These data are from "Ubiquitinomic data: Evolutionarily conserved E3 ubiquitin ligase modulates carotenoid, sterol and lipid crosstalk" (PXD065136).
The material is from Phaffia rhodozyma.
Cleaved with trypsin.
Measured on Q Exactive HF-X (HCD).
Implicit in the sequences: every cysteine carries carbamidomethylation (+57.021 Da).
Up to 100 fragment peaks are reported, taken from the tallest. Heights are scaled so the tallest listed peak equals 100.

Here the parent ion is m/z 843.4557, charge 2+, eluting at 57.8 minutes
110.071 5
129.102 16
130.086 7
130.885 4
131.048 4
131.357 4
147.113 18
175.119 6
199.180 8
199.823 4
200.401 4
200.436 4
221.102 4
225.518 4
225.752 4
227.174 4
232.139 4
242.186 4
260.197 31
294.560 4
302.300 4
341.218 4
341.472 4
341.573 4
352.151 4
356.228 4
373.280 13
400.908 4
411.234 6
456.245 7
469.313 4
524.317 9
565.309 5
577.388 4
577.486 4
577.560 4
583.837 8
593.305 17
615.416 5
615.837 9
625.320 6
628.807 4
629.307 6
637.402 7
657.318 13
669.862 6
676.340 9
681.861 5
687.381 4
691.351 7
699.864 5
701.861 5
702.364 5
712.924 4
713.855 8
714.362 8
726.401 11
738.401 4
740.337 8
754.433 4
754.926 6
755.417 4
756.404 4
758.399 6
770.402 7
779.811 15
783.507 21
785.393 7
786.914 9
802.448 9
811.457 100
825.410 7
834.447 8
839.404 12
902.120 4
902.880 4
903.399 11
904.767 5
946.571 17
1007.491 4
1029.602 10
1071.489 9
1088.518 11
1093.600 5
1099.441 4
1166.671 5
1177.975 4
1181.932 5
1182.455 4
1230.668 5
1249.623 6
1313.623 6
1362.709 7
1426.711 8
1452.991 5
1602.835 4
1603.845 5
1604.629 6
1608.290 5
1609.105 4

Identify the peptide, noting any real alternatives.
1) LGLGDHM(ox)YPAK(gg)ILK (almost certain, 99%)

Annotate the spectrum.
H immonium at 110.071, y1-H2O+ at 129.102, y1-NH3+ at 130.086, y1+ at 147.113, y2-H2O+ at 242.186, y2+ at 260.197, b4+ at 341.218, y3+ at 373.280, internal PAK(gg) at 411.234, b5+ at 456.245, internal K(gg)IL at 469.313, internal PAK(gg)I at 524.317, a6+ at 565.309, y9-CH4SO++ at 583.837, b6+ at 593.305, y4+ at 615.416, y9++ at 615.837, internal PAK(gg)IL at 637.402, b11++ at 657.318, y11-CH4SO++ at 669.862, b7-CH4SO+ at 676.340, y11++ at 701.861, y11++ iso1 at 702.364, b12++ at 713.855, b12++ iso1 at 714.362, y12-CH4SO++ at 726.401, b7+ at 740.337, y12++ at 758.399, b13++ at 770.402, y6+ at 783.507, y13++ at 786.914, precursor-CH4SO++ at 811.457, precursor-H2O++ at 834.447, b8-CH4SO+ at 839.404, b8+ at 903.399, y7+ at 946.571, b10-CH4SO+ at 1007.491, y8-CH4SO+ at 1029.602, b10+ at 1071.489, y8+ at 1093.600, y9-CH4SO+ at 1166.671, y9+ at 1230.668, b11-CH4SO+ at 1249.623, b11+ at 1313.623, b12-CH4SO+ at 1362.709, b12+ at 1426.711

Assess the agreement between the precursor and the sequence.
A theoretical m/z of 843.4558 puts the error at -0.1 ppm.